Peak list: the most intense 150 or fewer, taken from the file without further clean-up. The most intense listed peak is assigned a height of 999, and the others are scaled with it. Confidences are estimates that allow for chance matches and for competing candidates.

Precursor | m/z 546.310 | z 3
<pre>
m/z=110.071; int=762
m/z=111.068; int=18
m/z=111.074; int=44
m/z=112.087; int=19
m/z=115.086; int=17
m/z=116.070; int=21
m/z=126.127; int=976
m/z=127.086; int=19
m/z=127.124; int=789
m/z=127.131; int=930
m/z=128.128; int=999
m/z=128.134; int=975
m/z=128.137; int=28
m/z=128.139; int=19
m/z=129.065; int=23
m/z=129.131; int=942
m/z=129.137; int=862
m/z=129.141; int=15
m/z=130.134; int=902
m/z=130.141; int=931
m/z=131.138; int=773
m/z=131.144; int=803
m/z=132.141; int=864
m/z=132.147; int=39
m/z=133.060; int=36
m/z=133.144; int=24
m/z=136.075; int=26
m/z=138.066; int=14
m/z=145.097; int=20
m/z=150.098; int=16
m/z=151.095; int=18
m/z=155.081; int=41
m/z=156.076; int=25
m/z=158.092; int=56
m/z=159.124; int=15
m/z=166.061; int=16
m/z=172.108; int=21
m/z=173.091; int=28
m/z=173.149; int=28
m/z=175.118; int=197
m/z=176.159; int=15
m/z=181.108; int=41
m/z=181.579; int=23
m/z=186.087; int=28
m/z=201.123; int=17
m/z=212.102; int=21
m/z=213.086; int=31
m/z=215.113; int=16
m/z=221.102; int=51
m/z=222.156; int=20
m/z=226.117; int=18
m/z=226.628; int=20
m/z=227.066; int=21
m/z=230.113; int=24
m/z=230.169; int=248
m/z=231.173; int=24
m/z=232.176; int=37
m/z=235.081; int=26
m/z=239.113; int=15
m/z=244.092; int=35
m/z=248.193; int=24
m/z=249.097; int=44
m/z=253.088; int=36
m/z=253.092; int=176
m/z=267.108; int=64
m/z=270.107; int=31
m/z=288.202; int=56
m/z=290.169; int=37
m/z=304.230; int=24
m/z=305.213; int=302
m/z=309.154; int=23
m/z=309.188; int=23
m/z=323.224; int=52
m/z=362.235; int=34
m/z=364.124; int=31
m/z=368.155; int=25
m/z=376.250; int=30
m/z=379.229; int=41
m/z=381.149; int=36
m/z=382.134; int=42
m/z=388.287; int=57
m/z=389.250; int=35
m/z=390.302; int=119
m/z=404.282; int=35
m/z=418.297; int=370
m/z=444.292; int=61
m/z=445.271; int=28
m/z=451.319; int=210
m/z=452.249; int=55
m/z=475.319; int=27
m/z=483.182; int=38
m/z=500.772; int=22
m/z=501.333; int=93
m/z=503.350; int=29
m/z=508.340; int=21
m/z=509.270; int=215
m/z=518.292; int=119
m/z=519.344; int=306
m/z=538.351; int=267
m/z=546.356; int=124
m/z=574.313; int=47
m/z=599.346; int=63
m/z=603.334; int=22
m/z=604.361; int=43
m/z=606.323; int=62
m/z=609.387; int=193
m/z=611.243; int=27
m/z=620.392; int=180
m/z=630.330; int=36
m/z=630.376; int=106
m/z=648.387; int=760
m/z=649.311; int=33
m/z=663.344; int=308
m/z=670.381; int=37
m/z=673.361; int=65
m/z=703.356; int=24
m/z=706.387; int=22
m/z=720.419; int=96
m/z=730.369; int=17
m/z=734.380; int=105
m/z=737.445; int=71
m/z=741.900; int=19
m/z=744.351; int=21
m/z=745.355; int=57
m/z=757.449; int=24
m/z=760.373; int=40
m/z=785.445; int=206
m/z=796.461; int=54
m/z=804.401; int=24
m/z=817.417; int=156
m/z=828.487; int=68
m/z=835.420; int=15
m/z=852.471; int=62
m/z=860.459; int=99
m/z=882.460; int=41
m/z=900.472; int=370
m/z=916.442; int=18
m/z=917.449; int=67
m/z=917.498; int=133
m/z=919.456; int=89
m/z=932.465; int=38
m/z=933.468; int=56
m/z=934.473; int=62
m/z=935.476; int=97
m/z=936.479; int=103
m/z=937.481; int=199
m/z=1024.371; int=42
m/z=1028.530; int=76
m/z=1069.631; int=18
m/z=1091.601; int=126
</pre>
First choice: [TMTpro]-LTEHDQASK[TMTpro] - very strong
PTMs: a TMTpro tag on the N-terminus and a TMTpro tag on K9 | Molecular formula: C58[13C]14H119N15[15N]4O23 | Bond coverage: 8 of 8 | Protein match: Nuclear mitotic apparatus protein 1 (Numa1, E9Q7G0) | Species: Mus musculus | Measured neutral mass: 1635.908 Da
Ions assigned: 110.071 -> imm H | 111.074 -> imm H iso1 | 126.127 -> tag reporter | 127.124 -> tag reporter | 127.131 -> tag reporter | 128.128 -> tag reporter | 128.134 -> tag reporter | 128.137 -> tag reporter | 128.139 -> tag reporter | 129.131 -> tag reporter | 129.137 -> tag reporter | 129.141 -> tag reporter | 130.134 -> tag reporter | 130.141 -> tag reporter | 131.138 -> tag reporter | 131.144 -> tag reporter | 132.141 -> tag reporter | 132.147 -> tag reporter | 133.144 -> tag reporter | 239.113 -> internal EH-CO | 244.092 -> internal DQ | 249.097 -> internal EH-H2O | 253.092 -> internal HD | 267.108 -> internal EH | 305.213 -> intact tag | 364.124 -> internal EHD-H2O | 368.155 -> internal TEH | 381.149 -> internal HDQ | 382.134 -> internal EHD | 390.302 -> a1+ | 418.297 -> b1+ | 451.319 -> y1+ | 483.182 -> internal TEHD | 501.333 -> b2-H2O+ | 519.344 -> b2+ | 538.351 -> y2+ | 609.387 -> y3+ | 620.392 -> a3+ | 630.376 -> b3-H2O+ | 648.387 -> b3+ | 720.419 -> y4-NH3+ | 737.445 -> y4+ | 757.449 -> a4+ | 785.445 -> b4+ | 852.471 -> y5+ | 882.460 -> b5-H2O+ | 900.472 -> b5+ | 1028.530 -> b6+
Probably mixed in: [TMTpro]-GPDETLR/2 at m/z 546.30, with 175.118 -> y1+ | 288.202 -> y2+ | 389.250 -> y3+ | 518.292 -> y4+ | 574.313 -> b3+ | 703.356 -> b4+ | 730.369 -> y6+ | 804.401 -> b5+

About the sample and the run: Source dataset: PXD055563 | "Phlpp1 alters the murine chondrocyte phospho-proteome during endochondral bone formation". Sample from Mus musculus. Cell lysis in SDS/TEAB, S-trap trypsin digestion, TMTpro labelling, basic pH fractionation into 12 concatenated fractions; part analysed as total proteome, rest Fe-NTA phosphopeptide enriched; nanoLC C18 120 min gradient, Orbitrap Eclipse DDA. Conditions of this sample: material: chondrocytes; extract: total protein (unenriched); fraction: 12. Peptides were produced with trypsin as the protease.